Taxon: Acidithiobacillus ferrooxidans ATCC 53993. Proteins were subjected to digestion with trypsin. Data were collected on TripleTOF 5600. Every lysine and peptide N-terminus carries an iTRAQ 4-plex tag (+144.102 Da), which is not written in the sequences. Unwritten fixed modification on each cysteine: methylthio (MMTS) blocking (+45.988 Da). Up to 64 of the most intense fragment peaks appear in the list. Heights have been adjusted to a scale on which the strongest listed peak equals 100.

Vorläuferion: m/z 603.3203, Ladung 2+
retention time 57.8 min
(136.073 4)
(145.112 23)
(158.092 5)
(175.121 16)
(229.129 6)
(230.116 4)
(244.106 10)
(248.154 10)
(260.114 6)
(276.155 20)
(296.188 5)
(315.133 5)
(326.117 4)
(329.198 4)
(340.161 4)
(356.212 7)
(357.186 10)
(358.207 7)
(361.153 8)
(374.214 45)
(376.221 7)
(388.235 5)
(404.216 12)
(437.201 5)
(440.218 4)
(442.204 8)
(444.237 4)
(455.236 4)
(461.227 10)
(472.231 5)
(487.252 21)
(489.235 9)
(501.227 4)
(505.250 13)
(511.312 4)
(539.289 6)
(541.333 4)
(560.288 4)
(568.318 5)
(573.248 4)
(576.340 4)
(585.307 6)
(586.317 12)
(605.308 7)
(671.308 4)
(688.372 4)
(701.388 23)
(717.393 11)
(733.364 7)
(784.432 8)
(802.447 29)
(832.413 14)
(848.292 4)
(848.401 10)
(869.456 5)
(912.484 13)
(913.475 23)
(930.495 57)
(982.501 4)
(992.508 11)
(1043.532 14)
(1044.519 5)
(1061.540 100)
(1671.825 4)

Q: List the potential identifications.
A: MQTVLDQAR
How sure: 0.99
Runners-up: none

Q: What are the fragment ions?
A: 158.092 = y1-NH3, 175.121 = y1, 229.129 = y2-NH3, 248.154 = a1, 276.155 = b1, 357.186 = y3-NH3, 374.214 = y3, 404.216 = b2, 487.252 = b3-H2O, 489.235 = y4, 505.250 = b3, 585.307 = y5-NH3, 586.317 = b4-H2O, 701.388 = y6, 784.432 = y7-H2O, 802.447 = y7, 912.484 = y8-H2O, 913.475 = y8-NH3, 930.495 = y8

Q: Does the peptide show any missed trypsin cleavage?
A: Missed cleavages: none.

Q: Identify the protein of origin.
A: Response regulator GlrR (A4H96_13800, A0A179B7Y6), residues 148 to 156 (shared; other genes: 1).

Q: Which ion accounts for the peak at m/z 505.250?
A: The peak at m/z 505.250 comes from b3, that is, the first 3 residues (MQT), charge 1+.